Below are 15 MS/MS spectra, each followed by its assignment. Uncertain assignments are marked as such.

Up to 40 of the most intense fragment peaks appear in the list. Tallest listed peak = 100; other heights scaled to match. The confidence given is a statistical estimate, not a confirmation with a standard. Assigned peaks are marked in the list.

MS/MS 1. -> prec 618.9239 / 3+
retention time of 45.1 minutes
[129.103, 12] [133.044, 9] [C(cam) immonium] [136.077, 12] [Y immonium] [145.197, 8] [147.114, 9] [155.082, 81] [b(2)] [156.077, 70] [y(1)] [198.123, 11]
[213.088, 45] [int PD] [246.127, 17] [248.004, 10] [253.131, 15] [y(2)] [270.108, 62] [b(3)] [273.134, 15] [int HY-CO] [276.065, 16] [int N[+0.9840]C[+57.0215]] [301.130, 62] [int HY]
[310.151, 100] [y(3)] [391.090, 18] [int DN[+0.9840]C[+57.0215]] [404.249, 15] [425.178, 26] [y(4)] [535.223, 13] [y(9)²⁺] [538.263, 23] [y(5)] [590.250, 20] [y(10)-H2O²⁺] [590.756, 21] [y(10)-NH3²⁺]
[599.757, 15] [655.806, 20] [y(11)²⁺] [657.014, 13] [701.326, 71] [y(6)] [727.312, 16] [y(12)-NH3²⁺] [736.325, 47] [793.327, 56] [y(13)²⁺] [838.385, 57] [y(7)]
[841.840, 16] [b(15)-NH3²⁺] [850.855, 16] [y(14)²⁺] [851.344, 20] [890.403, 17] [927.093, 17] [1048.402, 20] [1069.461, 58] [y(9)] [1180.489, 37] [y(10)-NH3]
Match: GPDN[+0.9840]C[+57.0215]IQC[+57.0215]AHYIDGPH
Confidence in the match: leaning
Other contenders: GPDNC[+57.0215]IQ[+0.9840]C[+57.0215]AHYIDGPH (doubtful)
From protein: Epidermal growth factor receptor (EGFR, P00533)
Neutral mass: 1853.750 Da

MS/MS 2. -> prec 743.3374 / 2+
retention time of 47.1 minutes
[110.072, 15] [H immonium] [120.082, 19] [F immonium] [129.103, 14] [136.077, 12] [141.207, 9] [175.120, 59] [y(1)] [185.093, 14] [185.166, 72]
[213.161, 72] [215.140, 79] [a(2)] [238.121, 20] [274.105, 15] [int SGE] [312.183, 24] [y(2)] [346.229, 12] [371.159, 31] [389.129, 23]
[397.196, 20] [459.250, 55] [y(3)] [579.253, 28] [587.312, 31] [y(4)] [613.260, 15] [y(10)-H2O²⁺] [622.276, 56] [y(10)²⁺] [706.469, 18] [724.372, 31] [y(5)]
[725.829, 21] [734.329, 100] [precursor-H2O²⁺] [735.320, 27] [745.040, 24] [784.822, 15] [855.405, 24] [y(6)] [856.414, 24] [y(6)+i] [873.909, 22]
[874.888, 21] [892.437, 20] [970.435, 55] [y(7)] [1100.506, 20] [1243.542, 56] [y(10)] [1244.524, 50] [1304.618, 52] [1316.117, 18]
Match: ELSGEDMHQFHR
Confidence in the match: confident
Theoretical neutral mass: 1484.6467 Da
Matched intensity: 51%
From protein: Translin-associated protein X (TSNAX, Q99598)
Neutral mass: 1484.660 Da

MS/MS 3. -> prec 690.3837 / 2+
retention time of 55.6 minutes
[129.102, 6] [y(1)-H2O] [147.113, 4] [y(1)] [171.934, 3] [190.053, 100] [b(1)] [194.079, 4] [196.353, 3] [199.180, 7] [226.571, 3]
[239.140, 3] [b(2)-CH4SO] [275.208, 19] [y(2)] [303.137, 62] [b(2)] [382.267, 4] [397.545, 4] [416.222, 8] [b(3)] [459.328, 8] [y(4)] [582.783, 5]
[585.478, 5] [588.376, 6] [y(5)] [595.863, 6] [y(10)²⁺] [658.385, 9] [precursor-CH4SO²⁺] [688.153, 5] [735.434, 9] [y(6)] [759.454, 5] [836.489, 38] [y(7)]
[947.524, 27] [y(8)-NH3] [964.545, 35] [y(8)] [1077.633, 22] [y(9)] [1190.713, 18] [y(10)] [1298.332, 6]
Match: [+42.0106]-M[+15.9949]LLQTFEAIKK
Confidence in the match: confident
Theoretical neutral mass: 1378.7530 Da
Matched intensity: 87%
From protein: Coiled-coil domain-containing protein 172 (CCDC172, P0C7W6)
Neutral mass: 1378.753 Da

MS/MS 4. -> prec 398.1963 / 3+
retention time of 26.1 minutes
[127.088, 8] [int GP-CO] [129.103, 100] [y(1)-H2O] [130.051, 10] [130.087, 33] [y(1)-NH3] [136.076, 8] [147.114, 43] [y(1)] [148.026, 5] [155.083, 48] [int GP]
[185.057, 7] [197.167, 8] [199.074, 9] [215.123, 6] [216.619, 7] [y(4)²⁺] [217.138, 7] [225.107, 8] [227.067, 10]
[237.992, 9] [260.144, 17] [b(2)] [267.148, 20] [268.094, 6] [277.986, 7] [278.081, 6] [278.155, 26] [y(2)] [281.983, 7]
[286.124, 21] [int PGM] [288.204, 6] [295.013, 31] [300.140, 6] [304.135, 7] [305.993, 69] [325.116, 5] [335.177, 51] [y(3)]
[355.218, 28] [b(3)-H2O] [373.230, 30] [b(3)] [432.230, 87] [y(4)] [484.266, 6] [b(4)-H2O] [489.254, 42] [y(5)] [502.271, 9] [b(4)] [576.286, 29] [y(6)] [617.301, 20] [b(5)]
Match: KMIEDSGPGMK
Confidence in the match: confident
Theoretical neutral mass: 1191.5628 Da
Matched intensity: 70%
From protein: Vacuolar protein sorting-associated protein 45 (VPS45, Q9NRW7)
Neutral mass: 1191.567 Da

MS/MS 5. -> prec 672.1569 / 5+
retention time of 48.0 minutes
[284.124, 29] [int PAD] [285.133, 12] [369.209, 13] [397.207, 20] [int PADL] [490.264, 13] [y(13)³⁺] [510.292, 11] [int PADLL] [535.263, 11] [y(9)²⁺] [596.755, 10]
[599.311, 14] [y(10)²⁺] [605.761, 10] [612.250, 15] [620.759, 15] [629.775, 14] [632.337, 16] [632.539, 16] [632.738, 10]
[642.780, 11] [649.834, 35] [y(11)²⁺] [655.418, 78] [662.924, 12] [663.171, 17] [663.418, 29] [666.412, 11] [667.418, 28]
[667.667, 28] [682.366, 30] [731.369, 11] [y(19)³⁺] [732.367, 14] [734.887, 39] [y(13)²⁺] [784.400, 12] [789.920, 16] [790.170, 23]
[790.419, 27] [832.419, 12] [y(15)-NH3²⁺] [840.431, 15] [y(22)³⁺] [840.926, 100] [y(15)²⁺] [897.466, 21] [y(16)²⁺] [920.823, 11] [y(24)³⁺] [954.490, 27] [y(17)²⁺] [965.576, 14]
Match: AQPADLLKVLDFHNLPDGITKTTGFC[+57.0215]ATRR picked at isotope +1
Confidence in the match: fairly confident
Theoretical neutral mass: 3354.7507 Da
Matched intensity: 43%
From protein: Collagen alpha-1(V) chain (COL5A1, P20908)
Neutral mass: 3355.748 Da (M+1 peak)

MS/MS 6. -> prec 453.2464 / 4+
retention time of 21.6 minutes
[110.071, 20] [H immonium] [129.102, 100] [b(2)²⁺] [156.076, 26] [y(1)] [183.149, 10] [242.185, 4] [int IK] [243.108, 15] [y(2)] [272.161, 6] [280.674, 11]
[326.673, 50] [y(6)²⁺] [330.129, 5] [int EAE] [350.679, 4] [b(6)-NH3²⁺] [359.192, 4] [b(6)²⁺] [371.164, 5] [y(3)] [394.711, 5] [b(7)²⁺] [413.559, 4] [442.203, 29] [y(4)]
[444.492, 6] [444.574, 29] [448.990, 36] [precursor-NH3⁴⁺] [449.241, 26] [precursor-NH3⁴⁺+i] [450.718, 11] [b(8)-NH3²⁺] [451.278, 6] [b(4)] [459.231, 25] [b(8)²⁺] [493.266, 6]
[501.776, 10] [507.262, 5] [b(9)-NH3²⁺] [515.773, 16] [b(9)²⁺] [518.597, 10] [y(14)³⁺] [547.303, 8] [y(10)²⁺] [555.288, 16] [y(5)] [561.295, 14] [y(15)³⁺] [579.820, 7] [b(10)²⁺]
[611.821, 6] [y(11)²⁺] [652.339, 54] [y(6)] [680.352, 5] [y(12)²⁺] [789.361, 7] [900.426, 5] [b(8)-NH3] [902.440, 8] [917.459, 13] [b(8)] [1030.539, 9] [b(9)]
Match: KKGHHEAEIKPLAQSH
Confidence in the match: confident
Theoretical neutral mass: 1808.9646 Da
Matched intensity: 85%
From protein: Myoglobin (MB, P02144)
Neutral mass: 1808.956 Da

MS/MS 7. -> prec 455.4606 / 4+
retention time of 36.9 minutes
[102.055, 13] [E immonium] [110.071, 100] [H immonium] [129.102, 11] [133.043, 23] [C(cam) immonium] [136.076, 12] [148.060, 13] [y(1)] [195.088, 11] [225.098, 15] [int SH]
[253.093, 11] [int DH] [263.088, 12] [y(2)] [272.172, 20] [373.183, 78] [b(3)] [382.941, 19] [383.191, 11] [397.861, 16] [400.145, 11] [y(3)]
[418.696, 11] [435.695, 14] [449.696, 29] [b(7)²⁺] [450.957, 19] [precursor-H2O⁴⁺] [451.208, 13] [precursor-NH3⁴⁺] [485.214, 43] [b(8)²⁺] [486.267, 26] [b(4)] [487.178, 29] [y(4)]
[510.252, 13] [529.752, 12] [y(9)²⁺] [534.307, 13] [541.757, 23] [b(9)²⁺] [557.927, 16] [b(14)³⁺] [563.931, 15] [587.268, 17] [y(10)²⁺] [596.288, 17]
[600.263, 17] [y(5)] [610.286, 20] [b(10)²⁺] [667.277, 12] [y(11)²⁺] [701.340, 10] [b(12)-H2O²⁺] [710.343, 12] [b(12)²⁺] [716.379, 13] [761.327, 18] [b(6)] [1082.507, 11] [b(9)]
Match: RTDLC[+57.0215]DHALHISHDE
Confidence in the match: confident
Theoretical neutral mass: 1817.8115 Da
Matched intensity: 75%
From protein: Protein canopy homolog 2 (CNPY2, Q9Y2B0)
Neutral mass: 1817.813 Da

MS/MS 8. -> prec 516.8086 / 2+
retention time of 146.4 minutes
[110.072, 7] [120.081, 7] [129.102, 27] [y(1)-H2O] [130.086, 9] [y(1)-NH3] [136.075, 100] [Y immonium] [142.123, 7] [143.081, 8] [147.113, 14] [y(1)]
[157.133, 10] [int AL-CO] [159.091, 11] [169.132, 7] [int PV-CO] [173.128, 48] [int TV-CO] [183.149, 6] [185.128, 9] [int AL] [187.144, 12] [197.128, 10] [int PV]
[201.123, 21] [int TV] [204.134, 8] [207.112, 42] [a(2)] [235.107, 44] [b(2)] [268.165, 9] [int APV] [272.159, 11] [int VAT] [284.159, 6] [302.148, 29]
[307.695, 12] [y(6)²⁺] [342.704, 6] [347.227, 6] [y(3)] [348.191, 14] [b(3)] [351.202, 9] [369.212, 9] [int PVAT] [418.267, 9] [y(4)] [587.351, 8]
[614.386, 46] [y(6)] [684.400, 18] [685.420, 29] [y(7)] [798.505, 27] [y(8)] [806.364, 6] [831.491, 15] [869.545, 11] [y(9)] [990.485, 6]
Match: YALAPVATVK
Confidence in the match: confident
Theoretical neutral mass: 1031.6015 Da
Matched intensity: 76%
From protein: Gastric triacylglycerol lipase (LIPF, P07098)
Neutral mass: 1031.603 Da

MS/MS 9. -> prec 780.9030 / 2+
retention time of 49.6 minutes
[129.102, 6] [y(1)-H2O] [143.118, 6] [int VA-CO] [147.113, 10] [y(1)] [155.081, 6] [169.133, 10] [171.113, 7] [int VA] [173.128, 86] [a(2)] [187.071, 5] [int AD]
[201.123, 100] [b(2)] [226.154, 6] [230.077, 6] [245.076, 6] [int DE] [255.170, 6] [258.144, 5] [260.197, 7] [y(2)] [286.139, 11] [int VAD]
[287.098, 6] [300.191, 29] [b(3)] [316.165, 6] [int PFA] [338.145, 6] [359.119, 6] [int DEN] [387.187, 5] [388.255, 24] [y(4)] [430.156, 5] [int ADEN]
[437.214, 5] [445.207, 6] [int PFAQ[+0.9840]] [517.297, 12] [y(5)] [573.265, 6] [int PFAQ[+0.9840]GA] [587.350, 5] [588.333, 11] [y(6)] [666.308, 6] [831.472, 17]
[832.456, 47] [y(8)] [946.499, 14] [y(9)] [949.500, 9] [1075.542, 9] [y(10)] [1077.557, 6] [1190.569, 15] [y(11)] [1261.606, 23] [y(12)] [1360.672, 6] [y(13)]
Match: SLVADENPFAQ[+0.9840]GALK
Confidence in the match: confident
Theoretical neutral mass: 1559.7831 Da
Matched intensity: 82%
From protein: Gelsolin (GSN, P06396)
Neutral mass: 1559.791 Da

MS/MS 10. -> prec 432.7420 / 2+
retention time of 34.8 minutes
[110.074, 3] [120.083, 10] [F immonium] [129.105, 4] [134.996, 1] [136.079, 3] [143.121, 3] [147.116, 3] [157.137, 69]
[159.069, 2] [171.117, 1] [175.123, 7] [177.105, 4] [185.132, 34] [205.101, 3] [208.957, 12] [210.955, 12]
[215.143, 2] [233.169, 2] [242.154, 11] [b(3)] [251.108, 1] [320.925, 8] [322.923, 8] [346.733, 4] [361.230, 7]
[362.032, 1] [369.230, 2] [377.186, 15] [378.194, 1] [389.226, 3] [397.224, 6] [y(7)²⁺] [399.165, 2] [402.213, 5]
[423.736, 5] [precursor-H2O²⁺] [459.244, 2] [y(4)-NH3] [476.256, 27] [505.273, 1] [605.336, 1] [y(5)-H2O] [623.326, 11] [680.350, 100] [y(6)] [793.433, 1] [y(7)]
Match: ALGFDTIK
Confidence in the match: fairly confident
Theoretical neutral mass: 863.4753 Da
Matched intensity: 34%
Neutral mass: 863.469 Da

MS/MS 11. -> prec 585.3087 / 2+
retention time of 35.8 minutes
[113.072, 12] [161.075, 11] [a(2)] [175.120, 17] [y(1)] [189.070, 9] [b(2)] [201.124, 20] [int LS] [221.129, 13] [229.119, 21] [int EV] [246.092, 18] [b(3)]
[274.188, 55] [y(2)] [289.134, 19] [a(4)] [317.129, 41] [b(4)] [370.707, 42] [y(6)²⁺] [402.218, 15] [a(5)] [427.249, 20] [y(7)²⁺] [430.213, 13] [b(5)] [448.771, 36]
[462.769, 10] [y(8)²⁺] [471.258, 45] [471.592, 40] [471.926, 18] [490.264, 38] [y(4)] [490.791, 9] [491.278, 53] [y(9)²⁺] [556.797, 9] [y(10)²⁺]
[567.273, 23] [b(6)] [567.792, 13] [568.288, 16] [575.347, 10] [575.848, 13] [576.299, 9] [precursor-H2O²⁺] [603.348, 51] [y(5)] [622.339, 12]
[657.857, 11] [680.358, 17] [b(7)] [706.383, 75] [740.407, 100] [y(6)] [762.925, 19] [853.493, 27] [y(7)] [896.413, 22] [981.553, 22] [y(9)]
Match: GMGAIHLSEVR
Confidence in the match: confident
Theoretical neutral mass: 1168.6023 Da
Matched intensity: 65%
From protein: Lysyl oxidase homolog 3 (LOXL3, P58215)
Neutral mass: 1168.603 Da

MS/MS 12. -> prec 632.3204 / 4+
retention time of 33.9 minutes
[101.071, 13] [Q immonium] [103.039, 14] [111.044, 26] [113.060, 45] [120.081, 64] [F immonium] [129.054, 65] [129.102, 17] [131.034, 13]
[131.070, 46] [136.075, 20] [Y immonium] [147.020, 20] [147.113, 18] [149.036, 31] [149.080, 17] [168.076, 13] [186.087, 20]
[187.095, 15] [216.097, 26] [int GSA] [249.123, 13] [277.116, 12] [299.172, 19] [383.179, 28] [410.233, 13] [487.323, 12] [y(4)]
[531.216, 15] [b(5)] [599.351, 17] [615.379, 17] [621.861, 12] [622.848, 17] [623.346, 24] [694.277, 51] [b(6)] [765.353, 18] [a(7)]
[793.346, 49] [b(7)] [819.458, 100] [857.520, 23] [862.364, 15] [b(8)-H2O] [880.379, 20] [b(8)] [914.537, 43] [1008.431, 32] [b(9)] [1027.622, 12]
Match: DSGRDYVSQFEGSALGKQLNLKL picked at isotope +1
Confidence in the match: tentative
Other contenders: DSGRDYVSQFEGSALGKQ[+0.9840]LNLKL (tentative)
Neutral mass: 2525.252 Da (M+1 peak)

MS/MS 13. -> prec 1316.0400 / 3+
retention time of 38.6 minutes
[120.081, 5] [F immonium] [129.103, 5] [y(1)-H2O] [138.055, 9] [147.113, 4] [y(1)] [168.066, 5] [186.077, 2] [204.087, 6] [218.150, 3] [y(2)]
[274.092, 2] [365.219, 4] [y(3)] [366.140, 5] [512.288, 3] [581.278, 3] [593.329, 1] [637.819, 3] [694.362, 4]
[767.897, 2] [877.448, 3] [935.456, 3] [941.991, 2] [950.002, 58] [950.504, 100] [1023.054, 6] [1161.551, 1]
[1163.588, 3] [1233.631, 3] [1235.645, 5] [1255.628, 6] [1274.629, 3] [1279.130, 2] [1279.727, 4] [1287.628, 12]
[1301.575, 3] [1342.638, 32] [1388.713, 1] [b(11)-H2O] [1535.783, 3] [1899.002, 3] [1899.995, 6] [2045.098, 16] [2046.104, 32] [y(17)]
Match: KLHVIYYKMETDHQNM[+15.9949]LELLRLEIQAQNLFAK
Confidence in the match: doubtful
Other contenders: KLHVIYYKM[+15.9949]ETDHQNMLELLRLEIQAQNLFAK (doubtful)
Neutral mass: 3945.098 Da

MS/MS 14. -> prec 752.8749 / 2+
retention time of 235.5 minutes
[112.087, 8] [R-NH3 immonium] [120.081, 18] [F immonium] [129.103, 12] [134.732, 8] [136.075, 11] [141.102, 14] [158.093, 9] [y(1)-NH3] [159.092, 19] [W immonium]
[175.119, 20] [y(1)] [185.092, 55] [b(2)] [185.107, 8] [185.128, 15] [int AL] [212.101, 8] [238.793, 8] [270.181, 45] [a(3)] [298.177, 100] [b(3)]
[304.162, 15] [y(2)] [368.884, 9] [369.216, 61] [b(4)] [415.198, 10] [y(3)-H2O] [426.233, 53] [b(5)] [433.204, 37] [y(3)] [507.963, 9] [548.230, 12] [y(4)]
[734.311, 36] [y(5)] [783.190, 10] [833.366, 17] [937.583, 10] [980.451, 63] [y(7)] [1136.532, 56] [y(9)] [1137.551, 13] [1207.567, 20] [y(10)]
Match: [+42.0106]-AALAGVFVWDEER
Confidence in the match: confident
Theoretical neutral mass: 1503.7358 Da
Matched intensity: 83%
From protein: StAR-related lipid transfer protein 7, mitochondrial (STARD7, Q9NQZ5)
Neutral mass: 1503.735 Da

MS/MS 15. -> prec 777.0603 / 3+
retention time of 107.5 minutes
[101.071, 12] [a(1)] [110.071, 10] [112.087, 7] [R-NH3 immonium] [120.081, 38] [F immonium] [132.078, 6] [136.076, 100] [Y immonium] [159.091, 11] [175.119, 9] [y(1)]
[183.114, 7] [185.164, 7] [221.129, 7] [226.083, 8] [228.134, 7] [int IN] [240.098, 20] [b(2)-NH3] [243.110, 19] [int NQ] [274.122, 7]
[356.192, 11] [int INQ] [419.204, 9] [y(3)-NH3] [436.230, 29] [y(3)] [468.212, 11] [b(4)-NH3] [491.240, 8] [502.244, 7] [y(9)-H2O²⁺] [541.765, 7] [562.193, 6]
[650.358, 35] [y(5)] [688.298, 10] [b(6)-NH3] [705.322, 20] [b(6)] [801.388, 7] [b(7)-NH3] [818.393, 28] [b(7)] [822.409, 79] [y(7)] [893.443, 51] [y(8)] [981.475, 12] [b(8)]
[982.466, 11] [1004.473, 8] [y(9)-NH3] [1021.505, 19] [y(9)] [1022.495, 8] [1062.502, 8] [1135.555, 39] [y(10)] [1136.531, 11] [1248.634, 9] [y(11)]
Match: QQLDYGIYVINQAGDTIFNR picked at isotope +1
Confidence in the match: fairly confident
Theoretical neutral mass: 2327.1546 Da
Matched intensity: 83%
From protein: Beta-1,4-galactosyltransferase 1 (B4GALT1, P15291)
Neutral mass: 2328.159 Da (M+1 peak)

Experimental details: The sample was prepared from Homo sapiens. Fragmentation was carried out by HCD.